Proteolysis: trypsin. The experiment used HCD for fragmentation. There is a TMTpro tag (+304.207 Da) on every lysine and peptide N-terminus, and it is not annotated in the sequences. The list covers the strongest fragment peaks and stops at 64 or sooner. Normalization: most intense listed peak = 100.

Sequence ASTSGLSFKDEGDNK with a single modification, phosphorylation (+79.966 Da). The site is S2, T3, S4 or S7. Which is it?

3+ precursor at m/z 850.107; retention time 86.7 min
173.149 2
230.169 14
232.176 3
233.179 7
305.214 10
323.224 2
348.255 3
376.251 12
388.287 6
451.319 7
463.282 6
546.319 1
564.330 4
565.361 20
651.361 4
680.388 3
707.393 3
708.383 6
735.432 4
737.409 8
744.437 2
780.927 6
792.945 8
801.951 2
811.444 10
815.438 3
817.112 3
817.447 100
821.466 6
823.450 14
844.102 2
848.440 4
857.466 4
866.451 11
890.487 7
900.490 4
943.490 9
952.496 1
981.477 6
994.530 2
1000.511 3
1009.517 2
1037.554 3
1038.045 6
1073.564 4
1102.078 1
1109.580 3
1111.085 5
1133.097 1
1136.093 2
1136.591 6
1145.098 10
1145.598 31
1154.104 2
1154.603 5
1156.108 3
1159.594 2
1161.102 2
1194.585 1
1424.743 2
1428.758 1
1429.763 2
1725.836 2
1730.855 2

It is S7, and not S4, that fits b_4+ at 651.361, b_5+ at 708.383 and b_6+ at 821.466. On the basis of b_3+ at 564.330, b_5+ at 708.383 and b_6+ at 821.466, the site that fits is S7, not T3. S7 fits b_2+ at 463.282, b_5+ at 708.383 and b_6+ at 821.466; the alternative, S2, fails to. The modified site is S7, giving ASTSGLS(ph)FKDEGDNK.

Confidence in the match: confident
Labelled peaks: y_1+ +K 451.319 | y_2+ +N 565.361 | y_3+ +D 680.388 | y_4+ +G 737.409 | y_5+ +E 866.451 | y_6+ +D 981.477 | y_7++ +K 707.393 | y_8++ +F 780.927 | b_1+ +A 376.251 | b_2+ +S 463.282 | b_3+ +T 564.330 | b_4+ +S 651.361 | b_5+ +G 708.383 | b_6+ +L 821.466 | y_5-H2O+ 848.440 | y_9-H3PO4++ 815.438 | y_11-H3PO4++ 900.490 | y_13-H3PO4++ 994.530 | y_14-H3PO4++ 1038.045 | b_3-H2O+ 546.319 | b_7-H3PO4+ 890.487 | b_8-H3PO4+ 1037.554 | b_9-H3PO4++ 735.432 | b_10-H3PO4++ 792.945 | b_11-H3PO4++ 857.466 | b_13-H3PO4++ 943.490 | b_14-H3PO4++ 1000.511 | a_1+ 348.255 | parent-H3PO4+++ 817.447 | parent-H2O+++ 844.102 | cleaved tag 305.214